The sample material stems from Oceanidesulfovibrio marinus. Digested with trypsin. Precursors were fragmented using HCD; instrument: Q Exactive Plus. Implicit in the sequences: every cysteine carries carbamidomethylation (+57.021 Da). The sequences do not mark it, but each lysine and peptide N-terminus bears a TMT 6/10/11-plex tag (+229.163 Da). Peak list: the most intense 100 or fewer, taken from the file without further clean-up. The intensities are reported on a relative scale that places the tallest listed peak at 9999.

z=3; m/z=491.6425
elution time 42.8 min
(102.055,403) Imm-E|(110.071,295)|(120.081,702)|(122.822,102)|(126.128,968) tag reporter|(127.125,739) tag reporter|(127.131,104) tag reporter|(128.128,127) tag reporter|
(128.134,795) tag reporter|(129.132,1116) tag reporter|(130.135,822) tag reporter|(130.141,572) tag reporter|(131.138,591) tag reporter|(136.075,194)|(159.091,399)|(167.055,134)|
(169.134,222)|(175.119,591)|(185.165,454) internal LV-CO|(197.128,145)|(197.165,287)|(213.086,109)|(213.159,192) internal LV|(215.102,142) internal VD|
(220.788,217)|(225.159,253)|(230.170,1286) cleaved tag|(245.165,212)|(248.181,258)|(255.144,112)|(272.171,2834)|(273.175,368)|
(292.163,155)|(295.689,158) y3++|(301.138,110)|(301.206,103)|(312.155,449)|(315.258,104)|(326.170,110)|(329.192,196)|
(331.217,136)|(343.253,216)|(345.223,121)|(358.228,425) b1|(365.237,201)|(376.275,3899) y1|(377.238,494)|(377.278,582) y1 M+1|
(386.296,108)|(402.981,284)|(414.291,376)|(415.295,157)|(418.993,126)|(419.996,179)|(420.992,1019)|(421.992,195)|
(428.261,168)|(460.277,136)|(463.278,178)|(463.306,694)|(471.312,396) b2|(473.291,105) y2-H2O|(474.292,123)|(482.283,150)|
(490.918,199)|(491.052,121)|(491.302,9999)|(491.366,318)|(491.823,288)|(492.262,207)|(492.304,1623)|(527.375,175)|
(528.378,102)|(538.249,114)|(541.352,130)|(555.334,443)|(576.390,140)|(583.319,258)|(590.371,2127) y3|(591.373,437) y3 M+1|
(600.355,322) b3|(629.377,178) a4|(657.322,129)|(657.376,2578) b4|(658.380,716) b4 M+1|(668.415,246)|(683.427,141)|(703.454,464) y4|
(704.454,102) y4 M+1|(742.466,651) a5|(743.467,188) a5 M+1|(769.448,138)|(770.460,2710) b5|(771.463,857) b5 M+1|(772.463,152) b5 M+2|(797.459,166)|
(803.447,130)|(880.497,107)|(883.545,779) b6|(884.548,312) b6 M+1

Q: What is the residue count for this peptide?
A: Residue count: 9.

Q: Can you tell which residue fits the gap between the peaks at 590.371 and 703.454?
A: A gap of 113.083 fits leucine or isoleucine (L/I), residue mass 113.084.

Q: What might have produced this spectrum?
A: QIEGLLVDK (confidence 99%)

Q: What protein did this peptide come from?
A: Phenylalanine--tRNA ligase alpha subunit (pheS, A0ABX6NIE3), residues 212 to 220.

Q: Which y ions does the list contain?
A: y1, y3 and y4.

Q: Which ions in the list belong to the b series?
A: b1, b2, b3, b4, b5 and b6.

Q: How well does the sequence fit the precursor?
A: The calculated m/z is 491.6411, so the error is +2.8 ppm.